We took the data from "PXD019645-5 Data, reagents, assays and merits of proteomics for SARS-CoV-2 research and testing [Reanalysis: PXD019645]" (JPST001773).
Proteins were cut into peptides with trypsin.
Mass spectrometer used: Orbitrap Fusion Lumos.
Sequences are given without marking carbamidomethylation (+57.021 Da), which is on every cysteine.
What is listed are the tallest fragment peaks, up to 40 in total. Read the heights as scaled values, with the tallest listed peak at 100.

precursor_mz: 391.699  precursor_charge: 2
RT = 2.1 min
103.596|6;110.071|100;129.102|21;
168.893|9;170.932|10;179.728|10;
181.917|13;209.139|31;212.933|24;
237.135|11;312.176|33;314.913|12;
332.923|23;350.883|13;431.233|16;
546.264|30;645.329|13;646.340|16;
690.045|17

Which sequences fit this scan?
HVDAQGR
How sure: probable, 95%

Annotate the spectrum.
Imm-H 110.071, a2 209.139, b2 237.135, y4 431.233, y5 546.264, y6 645.329

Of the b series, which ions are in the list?
b2.